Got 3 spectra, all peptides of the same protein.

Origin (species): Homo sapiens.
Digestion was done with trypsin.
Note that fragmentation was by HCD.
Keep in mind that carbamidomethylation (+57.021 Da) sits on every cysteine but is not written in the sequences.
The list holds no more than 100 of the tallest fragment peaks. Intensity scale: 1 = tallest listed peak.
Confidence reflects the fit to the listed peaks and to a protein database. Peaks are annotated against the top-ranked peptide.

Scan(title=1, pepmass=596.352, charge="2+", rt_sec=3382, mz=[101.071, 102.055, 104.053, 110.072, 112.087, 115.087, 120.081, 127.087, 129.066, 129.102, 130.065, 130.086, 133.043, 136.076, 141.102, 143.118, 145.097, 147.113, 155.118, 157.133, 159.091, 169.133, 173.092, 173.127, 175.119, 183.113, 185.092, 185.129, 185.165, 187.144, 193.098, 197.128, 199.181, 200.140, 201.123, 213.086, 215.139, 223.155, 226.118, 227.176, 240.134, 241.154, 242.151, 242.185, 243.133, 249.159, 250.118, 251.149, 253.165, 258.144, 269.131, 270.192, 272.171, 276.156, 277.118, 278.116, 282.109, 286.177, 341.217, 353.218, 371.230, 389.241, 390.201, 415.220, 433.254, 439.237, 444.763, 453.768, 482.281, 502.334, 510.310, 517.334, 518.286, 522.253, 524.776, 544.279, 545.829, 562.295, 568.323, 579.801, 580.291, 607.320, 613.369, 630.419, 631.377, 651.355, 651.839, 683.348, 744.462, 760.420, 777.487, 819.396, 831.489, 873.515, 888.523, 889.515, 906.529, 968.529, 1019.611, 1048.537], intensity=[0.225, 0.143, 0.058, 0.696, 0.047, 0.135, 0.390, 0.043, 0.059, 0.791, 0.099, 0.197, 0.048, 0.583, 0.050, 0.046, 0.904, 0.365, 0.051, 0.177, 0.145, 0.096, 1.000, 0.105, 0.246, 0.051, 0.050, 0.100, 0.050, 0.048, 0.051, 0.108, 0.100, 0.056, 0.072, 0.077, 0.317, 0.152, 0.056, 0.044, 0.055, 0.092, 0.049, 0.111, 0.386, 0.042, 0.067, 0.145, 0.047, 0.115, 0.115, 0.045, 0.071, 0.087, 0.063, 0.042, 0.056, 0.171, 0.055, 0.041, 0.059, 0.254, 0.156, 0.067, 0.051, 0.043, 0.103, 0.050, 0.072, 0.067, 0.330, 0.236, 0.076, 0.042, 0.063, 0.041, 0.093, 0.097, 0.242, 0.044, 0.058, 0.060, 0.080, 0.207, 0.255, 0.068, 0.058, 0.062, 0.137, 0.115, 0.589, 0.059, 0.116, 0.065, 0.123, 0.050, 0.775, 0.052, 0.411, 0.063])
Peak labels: 147.11 y1 +K, 276.16 y2 +E, 389.24 y3 +L, 517.33 y4 +K, 630.42 y5 +L, 777.49 y6 +F, 906.53 y7 +E, 453.77 y7(2+), 1019.61 y8 +I, 510.31 y8(2+), 545.83 y9(2+) +A, 173.09 b2 +TA, 286.18 b3 +I, 415.22 b4 +E, 129.10 y1-H2O, 130.09 y1-NH3, 258.14 y2-H2O, 371.23 y3-H2O, 888.52 y7-H2O, 444.76 y7-H2O(2+), 544.28 b5-H2O, 145.10 a2, 157.13 AI-CO internal, 185.13 AI internal, 215.14 IE-CO internal, 242.19 LK internal, 243.13 IE internal, 277.12 EF internal, 390.20 IEF internal, 102.06 immonium E, 120.08 immonium F
What it could be:
1) TAIEFLKLEK [99%]

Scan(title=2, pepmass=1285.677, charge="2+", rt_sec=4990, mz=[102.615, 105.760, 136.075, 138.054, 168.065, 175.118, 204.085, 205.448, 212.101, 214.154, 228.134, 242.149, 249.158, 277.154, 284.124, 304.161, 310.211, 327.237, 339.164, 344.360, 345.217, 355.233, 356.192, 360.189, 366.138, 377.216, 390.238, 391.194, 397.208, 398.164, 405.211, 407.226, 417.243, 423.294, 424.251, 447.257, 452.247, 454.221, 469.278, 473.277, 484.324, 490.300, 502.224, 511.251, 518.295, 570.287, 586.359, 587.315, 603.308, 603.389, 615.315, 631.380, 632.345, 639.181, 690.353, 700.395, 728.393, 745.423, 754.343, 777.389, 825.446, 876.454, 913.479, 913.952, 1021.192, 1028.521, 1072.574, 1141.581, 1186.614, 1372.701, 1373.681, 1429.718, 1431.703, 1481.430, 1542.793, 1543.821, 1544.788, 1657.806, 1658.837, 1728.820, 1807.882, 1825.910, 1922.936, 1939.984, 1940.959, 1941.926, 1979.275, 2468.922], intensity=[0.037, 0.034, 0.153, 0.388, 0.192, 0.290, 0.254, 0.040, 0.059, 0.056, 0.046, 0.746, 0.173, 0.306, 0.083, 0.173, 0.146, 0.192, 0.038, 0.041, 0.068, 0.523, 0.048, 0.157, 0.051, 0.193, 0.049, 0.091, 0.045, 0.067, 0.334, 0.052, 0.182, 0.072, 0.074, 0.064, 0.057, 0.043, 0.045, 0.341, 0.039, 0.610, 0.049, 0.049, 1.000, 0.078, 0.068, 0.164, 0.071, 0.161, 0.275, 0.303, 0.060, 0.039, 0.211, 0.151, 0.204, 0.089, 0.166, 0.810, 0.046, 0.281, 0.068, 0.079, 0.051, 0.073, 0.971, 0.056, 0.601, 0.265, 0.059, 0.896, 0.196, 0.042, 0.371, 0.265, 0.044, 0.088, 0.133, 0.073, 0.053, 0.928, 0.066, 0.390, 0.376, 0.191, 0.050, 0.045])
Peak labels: 175.12 y1 +R, 304.16 y2 +E, 417.24 y3 +I, 690.35 y5 +SW, 777.39 y6 +S, 876.45 y7 +V, 1072.57 y9 +PV, 1186.61 y10 +N, 1372.70 y11 +W, 1429.72 y12 +G, 1542.79 y13 +L, 1657.81 y14 +D, 1825.91 y16 +PA, 242.15 b3 +AGI, 355.23 b4 +L, 518.30 b5 +Y, 631.38 b6 +I, 745.42 b7 +N, 1807.88 y16-H2O, 1922.94 y17-NH3, 728.39 b7-NH3, 825.45 b8-NH3, 214.15 a3, 327.24 a4, 490.30 a5, 603.39 a6, 212.10 NP internal, 228.13 IN internal, 249.16 LY-CO internal, 277.15 LY internal, 284.12 PAD internal, 390.24 ILY internal, 391.19 YIN internal, 397.21 PADL internal, 398.16 NPAD internal, 447.26 GILY internal, 136.08 immonium Y
What it could be:
1) AGILYINPADLGWNPVVSSWIER [99%]

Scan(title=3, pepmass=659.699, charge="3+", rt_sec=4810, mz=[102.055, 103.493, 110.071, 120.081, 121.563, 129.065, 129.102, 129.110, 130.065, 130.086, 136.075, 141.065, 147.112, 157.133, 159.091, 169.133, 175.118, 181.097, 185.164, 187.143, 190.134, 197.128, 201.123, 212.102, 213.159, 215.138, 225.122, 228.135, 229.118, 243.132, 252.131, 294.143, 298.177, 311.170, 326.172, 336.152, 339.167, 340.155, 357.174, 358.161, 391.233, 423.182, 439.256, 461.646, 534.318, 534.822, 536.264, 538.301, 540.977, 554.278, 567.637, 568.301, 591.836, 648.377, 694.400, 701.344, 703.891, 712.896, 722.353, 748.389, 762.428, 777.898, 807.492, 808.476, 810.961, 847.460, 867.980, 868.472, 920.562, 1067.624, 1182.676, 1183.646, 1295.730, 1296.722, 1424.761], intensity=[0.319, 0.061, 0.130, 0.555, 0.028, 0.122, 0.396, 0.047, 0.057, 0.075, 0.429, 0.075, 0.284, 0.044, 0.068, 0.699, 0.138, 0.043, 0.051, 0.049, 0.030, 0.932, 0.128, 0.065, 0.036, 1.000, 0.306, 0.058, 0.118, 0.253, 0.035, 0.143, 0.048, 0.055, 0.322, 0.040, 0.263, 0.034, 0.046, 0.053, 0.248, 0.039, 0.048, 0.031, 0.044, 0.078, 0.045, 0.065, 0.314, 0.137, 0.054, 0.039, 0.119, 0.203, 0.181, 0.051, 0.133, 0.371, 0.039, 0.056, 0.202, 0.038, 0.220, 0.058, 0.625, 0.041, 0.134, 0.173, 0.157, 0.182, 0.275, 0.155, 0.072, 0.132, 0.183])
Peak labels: 147.11 y1 +K, 391.23 y3 +PF, 538.30 y4 +F, 694.40 y5 +R, 807.49 y6 +L, 920.56 y7 +L, 1067.62 y8 +F, 534.32 y8(2+), 1182.68 y9 +D, 591.84 y9(2+), 1295.73 y10 +L, 648.38 y10(2+), 712.90 y11(2+) +E, 762.43 y12(2+) +V, 810.96 y13(2+) +P, 540.98 y13(3+), 867.98 y14(2+) +N, 243.13 b2 +EL, 357.17 b3 +N, 129.10 y1-H2O, 130.09 y1-NH3, 703.89 y11-H2O(2+), 225.12 b2-H2O, 339.17 b3-H2O, 340.16 b3-NH3, 536.26 b5-NH3, 102.06 a1, 215.14 a2, 169.13 PV-CO internal, 197.13 PV internal, 201.12 VE-CO internal, 212.10 NP internal, 228.14 LN internal, 229.12 VE internal, 311.17 NPV internal, 326.17 PVE internal, 358.16 ELD internal, 439.26 PVEL internal, 554.28 PVELD internal, 701.34 PVELDF internal, 120.08 immonium F
What it could be:
1) ELNPVELDFLLRFPFK [99%]

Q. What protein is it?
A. Dynein axonemal heavy chain 17 (DNAH17, Q9UFH2).